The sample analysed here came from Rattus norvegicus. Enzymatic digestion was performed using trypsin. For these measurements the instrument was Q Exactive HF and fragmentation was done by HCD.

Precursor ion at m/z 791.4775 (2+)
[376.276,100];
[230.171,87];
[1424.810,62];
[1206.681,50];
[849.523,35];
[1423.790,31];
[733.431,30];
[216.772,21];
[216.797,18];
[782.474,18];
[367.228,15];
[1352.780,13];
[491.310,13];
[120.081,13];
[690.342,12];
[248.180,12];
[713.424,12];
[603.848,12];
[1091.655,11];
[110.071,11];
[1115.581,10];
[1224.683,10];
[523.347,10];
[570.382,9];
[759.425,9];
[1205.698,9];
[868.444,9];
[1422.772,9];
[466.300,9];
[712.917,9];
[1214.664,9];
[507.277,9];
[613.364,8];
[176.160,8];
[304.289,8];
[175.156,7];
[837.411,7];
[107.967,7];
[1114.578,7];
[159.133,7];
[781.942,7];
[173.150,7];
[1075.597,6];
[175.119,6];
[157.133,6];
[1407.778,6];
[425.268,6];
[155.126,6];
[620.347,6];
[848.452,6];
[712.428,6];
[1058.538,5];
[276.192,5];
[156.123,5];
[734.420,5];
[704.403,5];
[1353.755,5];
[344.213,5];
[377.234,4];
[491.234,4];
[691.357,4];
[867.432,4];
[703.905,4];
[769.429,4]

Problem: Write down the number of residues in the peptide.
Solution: Residue count: 7.

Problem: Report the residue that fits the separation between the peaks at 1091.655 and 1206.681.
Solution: The spacing of 115.026 matches aspartate (D), whose residue mass is 115.027.

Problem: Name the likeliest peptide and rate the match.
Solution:
1) (+229.16)-FK(+229.16)DLEDK(+229.16), 99%

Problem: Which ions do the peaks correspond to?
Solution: 120.081 (imm. F) | 230.171 (intact tag) | 376.276 (y1) | 377.234 (b1) | 491.310 (y2) | 603.848 (b6++) | 620.347 (y3) | 733.431 (y4) | 782.474 (precursor-H2O++) | 848.452 (y5) | 849.523 (b3) | 1091.655 (b5) | 1205.698 (y6) | 1206.681 (b6)

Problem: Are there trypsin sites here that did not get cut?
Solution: No cut occurred after K2, so the count is 1.

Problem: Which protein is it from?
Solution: Ubiquitin carboxyl-terminal hydrolase (Usp14, Q5U2N2), residues 374 to 380.